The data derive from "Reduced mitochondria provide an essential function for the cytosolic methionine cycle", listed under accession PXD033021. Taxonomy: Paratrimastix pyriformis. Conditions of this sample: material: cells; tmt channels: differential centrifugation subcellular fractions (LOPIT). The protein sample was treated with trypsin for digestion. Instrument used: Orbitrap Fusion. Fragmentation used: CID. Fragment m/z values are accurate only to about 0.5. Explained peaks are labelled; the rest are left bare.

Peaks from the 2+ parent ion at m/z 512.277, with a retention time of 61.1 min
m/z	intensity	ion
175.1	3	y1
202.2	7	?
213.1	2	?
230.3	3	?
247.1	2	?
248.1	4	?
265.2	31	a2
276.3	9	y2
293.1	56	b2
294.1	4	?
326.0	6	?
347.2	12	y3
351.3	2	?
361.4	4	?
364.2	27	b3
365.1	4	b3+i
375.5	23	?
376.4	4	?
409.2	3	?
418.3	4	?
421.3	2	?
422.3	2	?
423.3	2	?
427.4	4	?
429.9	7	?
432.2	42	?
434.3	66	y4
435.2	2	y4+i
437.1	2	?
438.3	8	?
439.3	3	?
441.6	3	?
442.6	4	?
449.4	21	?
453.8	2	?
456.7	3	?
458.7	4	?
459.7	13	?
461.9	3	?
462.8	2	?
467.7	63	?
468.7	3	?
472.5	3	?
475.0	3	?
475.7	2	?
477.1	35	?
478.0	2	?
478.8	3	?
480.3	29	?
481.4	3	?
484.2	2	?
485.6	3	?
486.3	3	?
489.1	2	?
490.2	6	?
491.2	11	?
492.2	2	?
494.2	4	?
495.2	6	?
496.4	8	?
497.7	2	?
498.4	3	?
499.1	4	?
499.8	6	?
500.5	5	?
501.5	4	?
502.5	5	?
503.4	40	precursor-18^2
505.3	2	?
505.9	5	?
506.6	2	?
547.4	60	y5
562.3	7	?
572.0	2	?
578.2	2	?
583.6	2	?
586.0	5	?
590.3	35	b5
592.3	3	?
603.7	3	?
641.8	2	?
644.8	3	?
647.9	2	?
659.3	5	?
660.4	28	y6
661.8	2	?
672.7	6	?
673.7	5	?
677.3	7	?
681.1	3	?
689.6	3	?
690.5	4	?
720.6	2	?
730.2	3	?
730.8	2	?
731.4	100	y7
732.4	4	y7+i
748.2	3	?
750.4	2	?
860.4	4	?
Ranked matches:
#1 YEALLSATR (prob. 0.99)
Elemental formula: C45H74N12O15
Theoretical neutral mass: 1022.5397 Da
Bond coverage: 7 of 8
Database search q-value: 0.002
Species: Paratrimastix pyriformis
Precursor neutral mass: 1022.539 Da